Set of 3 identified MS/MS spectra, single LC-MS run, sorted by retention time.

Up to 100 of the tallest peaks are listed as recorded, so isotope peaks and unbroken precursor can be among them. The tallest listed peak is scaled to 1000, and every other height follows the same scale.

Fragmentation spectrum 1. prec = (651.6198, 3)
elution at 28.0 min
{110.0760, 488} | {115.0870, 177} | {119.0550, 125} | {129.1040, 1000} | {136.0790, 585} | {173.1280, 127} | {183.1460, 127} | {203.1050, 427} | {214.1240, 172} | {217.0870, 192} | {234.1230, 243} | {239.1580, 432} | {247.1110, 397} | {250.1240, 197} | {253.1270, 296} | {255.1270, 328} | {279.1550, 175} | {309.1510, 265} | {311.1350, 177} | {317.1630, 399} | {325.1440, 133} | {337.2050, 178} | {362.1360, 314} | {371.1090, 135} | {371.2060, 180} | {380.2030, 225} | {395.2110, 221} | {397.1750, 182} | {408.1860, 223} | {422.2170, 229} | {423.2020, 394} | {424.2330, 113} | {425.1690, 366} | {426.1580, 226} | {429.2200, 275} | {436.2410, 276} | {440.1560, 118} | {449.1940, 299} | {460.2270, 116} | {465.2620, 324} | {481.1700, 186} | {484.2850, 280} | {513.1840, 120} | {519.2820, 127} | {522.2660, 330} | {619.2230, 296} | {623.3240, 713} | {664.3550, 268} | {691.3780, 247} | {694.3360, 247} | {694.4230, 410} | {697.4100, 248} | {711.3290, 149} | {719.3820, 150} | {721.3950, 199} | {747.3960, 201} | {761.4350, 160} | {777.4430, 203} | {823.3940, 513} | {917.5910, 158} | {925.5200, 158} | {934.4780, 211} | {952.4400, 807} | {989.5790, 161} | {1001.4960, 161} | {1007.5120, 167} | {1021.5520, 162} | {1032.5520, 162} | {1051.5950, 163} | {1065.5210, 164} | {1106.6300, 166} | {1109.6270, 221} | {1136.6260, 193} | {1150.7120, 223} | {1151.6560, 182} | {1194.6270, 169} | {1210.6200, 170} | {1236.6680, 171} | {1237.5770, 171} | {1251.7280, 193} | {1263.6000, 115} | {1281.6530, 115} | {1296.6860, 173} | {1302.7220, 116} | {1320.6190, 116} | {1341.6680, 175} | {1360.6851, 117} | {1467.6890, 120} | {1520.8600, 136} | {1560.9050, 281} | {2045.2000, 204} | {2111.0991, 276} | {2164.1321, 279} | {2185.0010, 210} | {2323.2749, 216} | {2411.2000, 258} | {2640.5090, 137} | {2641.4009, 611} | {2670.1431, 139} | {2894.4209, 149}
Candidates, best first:
  HDGIVTAEELESYM[+15.9949]DPM (confidence 90%)
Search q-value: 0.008
Species: Homo sapiens
Ions assigned:
- 247.11: y2
- 362.14: y3
- 423.20: b4
- 522.27: b5
- 623.32: b6
- 694.34: b7
- 823.39: b8
- 952.44: b9
- 1065.52: b10
- 1263.60: b12-H2O

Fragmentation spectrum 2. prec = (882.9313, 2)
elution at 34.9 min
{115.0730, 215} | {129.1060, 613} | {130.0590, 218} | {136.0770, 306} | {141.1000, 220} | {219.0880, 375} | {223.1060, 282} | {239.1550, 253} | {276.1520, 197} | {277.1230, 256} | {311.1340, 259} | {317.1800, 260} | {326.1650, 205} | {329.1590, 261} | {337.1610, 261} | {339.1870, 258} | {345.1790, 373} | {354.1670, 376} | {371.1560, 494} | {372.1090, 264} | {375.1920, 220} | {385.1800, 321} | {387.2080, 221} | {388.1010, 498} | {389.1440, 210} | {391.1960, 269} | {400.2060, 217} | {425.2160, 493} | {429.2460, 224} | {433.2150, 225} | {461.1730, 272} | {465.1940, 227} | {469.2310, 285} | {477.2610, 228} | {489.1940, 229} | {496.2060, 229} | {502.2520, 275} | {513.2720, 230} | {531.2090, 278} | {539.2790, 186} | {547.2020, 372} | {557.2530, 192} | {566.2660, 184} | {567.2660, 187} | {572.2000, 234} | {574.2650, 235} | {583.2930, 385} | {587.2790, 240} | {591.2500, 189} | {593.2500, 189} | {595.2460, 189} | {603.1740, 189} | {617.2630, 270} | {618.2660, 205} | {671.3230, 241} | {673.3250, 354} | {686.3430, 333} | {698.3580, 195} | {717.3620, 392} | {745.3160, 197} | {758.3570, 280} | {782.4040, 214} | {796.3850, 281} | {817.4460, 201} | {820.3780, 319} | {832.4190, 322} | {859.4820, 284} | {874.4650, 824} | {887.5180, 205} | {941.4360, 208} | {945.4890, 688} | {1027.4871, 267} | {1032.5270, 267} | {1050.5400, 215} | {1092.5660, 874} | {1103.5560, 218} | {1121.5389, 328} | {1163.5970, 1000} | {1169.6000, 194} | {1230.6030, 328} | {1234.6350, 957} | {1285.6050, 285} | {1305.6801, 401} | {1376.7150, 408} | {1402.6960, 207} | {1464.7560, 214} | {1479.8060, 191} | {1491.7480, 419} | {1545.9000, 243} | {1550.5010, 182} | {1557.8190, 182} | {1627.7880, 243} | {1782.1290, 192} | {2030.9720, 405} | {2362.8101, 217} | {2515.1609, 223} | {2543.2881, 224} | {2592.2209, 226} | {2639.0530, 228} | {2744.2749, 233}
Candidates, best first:
  WSDAAAAFAGLSREEAL (confidence 99%)
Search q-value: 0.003
Species: Homo sapiens
Ions assigned:
- 389.14: b3
- 531.21: b5
- 686.34: y6-H2O
- 717.36: b14++
- 817.45: y7
- 820.38: b8
- 874.47: y8
- 945.49: y9
- 1092.57: y10
- 1163.60: y11
- 1234.64: y12
- 1305.68: y13
- 1376.72: y14
- 1491.75: y15

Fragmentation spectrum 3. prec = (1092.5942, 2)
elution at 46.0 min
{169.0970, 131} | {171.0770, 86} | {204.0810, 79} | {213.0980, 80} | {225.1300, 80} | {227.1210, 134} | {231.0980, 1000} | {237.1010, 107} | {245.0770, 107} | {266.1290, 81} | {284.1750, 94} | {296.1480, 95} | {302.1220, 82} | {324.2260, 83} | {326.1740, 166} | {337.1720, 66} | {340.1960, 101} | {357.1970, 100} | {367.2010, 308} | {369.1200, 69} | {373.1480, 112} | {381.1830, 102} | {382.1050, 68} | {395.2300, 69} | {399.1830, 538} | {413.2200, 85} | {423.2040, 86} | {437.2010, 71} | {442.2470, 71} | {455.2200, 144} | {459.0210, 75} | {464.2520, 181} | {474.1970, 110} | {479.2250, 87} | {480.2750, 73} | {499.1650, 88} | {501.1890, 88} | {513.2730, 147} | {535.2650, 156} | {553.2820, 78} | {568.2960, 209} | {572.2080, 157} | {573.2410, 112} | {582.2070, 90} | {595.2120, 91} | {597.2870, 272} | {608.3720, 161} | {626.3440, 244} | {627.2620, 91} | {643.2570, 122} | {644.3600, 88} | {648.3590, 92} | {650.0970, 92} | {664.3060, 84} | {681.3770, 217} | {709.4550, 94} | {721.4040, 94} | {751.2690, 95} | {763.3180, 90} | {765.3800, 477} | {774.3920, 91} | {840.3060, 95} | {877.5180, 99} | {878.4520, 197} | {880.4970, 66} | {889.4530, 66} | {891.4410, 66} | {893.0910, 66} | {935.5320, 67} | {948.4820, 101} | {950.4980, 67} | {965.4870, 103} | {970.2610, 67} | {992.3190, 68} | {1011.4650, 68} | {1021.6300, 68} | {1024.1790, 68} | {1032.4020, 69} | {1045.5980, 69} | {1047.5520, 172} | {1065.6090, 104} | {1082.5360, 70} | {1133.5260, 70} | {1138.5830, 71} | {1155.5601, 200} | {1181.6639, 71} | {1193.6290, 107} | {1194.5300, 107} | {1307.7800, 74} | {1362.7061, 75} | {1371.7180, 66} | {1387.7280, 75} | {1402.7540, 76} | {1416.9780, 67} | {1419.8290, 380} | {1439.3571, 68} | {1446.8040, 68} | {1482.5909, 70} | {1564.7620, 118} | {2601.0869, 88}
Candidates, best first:
  LPLDELPSTVQLLPAPTPAPD (confidence 99%)
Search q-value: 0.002
Species: Homo sapiens
Ions assigned:
- 231.10: y2
- 302.12: y3
- 324.23: b3
- 326.17: int(PLD)
- 367.20: int(PAPT)
- 381.18: y4-H2O
- 399.18: y4
- 464.25: int(PAPTP)
- 513.27: int(PSTVQ)
- 568.30: b5
- 597.29: y6
- 626.34: int(PSTVQL)
- 681.38: b6
- 765.38: y8
- 878.45: y9
- 948.48: b9-H2O
- 1047.55: b10-H2O
- 1065.61: b10
- 1193.63: b11
- 1402.75: b13-NH3
- 1419.83: b13

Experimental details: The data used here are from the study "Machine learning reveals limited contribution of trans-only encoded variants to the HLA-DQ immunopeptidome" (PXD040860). Species: Homo sapiens. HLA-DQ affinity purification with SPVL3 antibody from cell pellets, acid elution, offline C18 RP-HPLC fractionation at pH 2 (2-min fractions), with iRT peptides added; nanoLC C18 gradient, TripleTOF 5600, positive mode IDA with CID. The sample: run type: fraction series; strain: IHW09052; material: HLA-homozygous B lymphoblastoid cells; medium: RPMI with 15% fetal bovine serum and sodium pyruvate; extract: HLA-DQ-bound peptides (SPVL3 antibody affinity eluate); fraction: RP-HPLC fraction 25. There was no protease digestion in this experiment. The peptides were measured on TripleTOF 5600.